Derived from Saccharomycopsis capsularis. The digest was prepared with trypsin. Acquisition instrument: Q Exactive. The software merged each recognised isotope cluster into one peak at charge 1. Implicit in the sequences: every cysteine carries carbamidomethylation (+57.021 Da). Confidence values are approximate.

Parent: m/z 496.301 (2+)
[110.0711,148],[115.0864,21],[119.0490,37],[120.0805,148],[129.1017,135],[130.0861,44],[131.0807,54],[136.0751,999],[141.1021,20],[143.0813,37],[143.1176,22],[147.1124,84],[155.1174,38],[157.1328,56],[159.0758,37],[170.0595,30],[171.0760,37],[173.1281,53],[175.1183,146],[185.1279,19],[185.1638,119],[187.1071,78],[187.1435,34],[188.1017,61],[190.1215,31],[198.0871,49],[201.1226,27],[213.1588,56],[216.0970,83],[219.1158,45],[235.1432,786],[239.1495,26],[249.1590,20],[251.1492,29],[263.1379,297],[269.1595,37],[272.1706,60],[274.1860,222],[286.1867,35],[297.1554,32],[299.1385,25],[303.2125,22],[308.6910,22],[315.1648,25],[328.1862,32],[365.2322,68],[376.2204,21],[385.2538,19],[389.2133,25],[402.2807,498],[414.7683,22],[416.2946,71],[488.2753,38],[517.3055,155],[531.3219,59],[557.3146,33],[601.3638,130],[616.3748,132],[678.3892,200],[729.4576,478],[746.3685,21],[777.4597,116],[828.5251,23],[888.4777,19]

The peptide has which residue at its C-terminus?
It is lysine (K).

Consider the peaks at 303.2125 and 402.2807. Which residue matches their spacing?
gap=99.0682; residue=valine (V); residue mass=99.0684

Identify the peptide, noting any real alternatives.
YVLVDVRK - confident, 99%

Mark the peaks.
{"147.11": "y1 +K", "303.21": "y2 +R", "402.28": "y3 +V", "517.31": "y4 +D", "616.37": "y5 +V", "308.69": "y5 2+", "729.46": "y6 +L", "365.23": "y6 2+", "828.53": "y7 +V", "414.77": "y7 2+", "263.14": "b2 +YV", "376.22": "b3 +L", "129.10": "y1-H2O", "130.09": "y1-NH3", "286.19": "y2-NH3", "385.25": "y3-NH3", "235.14": "a2", "185.16": "int(VL-CO)", "213.16": "int(VL)", "328.19": "int(LVD)", "136.08": "Imm-Y"}

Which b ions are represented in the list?
b2 and b3.

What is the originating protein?
Argininosuccinate synthase (DASC09_049070, A0AAV5QT51, Saccharomycopsis crataegensis), residues 58 to 65.

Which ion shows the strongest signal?
m/z 136.0751 represents Imm-Y, namely the immonium ion of tyrosine.